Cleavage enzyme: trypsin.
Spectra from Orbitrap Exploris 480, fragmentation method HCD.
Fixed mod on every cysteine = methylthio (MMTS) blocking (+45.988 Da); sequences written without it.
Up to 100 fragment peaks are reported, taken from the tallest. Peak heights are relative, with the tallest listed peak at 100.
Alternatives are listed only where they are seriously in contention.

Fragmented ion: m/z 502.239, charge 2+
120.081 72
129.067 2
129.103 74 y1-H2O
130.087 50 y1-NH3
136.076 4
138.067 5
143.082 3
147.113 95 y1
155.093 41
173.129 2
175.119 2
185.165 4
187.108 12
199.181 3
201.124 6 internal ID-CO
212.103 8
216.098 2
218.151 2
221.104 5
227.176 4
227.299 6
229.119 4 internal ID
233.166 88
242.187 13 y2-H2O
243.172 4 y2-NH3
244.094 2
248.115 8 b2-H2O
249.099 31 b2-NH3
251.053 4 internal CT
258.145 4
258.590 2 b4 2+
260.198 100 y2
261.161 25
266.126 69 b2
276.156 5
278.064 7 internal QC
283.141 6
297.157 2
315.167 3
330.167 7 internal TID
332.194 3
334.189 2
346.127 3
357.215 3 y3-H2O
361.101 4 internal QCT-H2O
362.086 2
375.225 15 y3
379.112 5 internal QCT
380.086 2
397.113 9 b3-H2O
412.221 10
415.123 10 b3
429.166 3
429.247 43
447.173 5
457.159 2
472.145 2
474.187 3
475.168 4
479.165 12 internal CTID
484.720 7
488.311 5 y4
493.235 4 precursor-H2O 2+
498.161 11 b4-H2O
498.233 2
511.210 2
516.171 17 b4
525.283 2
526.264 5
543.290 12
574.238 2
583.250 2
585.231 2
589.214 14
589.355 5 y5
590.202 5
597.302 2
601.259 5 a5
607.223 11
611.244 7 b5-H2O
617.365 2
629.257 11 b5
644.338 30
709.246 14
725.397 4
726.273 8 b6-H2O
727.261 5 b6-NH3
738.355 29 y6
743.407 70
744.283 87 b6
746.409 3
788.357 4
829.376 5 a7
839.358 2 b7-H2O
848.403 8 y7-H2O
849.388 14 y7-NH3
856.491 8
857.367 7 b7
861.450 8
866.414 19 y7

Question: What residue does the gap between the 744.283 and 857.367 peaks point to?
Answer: gap=113.084; residue=leucine or isoleucine (L/I); residue mass=113.084

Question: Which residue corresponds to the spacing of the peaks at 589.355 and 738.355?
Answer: For a gap of 149.000, the match is cysteine (C) with methylthio (MMTS) blocking, with residue mass 148.997.

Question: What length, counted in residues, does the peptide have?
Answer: The peptide is 8 residues long.

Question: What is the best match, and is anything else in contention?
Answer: HQCTIDLK (secure, 99%)